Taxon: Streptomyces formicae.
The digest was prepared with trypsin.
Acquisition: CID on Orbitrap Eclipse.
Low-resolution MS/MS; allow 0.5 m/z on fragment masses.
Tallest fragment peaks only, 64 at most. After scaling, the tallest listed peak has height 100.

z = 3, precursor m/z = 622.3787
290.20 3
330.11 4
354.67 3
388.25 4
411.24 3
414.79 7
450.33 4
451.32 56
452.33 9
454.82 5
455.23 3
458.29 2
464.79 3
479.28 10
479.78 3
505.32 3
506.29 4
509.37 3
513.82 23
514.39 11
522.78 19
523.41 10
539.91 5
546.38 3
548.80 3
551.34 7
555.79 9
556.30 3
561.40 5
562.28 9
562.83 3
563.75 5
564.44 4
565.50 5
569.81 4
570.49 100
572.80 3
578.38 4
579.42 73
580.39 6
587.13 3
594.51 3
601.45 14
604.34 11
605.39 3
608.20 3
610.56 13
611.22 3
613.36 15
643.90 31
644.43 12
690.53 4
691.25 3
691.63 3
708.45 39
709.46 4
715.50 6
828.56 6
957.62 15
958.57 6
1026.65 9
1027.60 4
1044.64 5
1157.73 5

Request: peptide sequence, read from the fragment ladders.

The precursor ion at m/z 622.3787 carries charge 3+, so its neutral mass is 1864.114 Da.

Start at 19.018 (water plus a proton) and follow the y series from the C-terminus:
y1 451.32: +432.30 = K(+304.21)
y2 579.42: +128.10 = Q
y3 708.45: +129.03 = E
Last y ion to whole peptide (MH+): 1156.67 = an unassigned stretch

b series, N-terminal end first, starting from the mass of a proton (1.007):
b2 505.32: +504.31 = a mass that would fit A + E, or L/I + S, or T + V, after taking off the terminal +304.21
b4 715.50: +210.18 = a mass that would fit L/I + P
b5 828.56: +113.06 = L/I
b6 957.62: +129.06 = E
b7 1044.64: +87.02 = S
b8 1157.73: +113.09 = L/I
Whole peptide (MH+, less water) minus the last b ion: 689.38 = an unassigned stretch

These singly charged ions give only part of the sequence: <gap 504.31><gap 210.18>LESLEQK(+304.21). L = Leu or Ile.

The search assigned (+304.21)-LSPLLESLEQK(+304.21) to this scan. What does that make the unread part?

504.31 = (+304.21)-LS (calculated 504.323)
210.18 = PL (calculated 210.137)
The whole peptide comes to 1864.117 Da, against 1864.114 measured.

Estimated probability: 99%
Identified fragments:
290.20  y2++
411.24  y4++
414.79  b5++
451.32  y1
452.33  y1 13C
454.82  y5++
479.28  b6++
505.32  b2
513.82  b7-H2O++
522.78  b7++
561.40  y2-H2O
562.28  y2-NH3
570.49  b8-H2O++
579.42  y2
580.39  y2 13C
643.90  b9++
690.53  y3-H2O
708.45  y3
709.46  y3 13C
715.50  b4
828.56  b5
957.62  b6
958.57  b6 13C
1026.65  b7-H2O
1027.60  b7-H2O 13C
1044.64  b7
1157.73  b8